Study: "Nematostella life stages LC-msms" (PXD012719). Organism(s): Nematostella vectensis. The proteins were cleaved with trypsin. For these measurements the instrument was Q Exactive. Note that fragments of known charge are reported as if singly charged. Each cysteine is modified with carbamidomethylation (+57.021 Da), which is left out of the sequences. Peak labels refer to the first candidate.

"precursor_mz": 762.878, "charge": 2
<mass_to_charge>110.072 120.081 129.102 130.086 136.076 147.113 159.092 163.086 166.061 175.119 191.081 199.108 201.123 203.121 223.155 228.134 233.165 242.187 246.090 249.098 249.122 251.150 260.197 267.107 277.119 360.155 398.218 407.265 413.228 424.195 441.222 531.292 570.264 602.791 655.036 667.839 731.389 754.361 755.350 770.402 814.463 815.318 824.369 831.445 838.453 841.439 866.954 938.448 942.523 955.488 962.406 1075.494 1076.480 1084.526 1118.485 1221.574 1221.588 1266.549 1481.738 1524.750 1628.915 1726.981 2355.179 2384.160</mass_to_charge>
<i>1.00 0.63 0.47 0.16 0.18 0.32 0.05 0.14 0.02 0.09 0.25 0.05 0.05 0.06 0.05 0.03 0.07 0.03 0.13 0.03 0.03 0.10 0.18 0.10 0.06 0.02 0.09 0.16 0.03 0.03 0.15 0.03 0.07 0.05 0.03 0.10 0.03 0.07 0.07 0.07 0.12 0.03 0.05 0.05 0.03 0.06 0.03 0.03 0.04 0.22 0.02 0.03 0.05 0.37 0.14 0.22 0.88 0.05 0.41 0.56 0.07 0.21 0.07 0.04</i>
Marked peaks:
147.113  y1
260.197  y2
407.265  y3
770.402  y6
841.439  y7
955.488  y8
1084.526  y9
1221.588  y10
667.839  y11(2+)
191.081  b1
441.222  b3
570.264  b4
755.350  b6
1118.485  b9
129.102  y1-H2O
130.086  y1-NH3
242.187  y2-H2O
602.791  y10-NH3(2+)
824.369  b7-H2O
163.086  a1
413.228  a3
754.361  parent-NH3(2+)
1524.750  parent
223.155  int. LH-CO
249.098  int. HE-H2O
249.122  int. FE-CO
251.150  int. LH
267.107  int. HE
277.119  int. FE
110.072  imm(H)
120.081  imm(F)
Proposed peptide: [Carbamyl]-FLHENASFEFLK, 0.90
Calculated monoisotopic mass: 1523.7409 Da; Share of listed intensity explained: 73%; Bond coverage: 9 of 11; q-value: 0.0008; Source protein: peptidylprolyl isomerase (NEMVEDRAFT_v1g129106, A7SRS8); Location: 27-38; Residues whose order the peaks leave open: S7-E9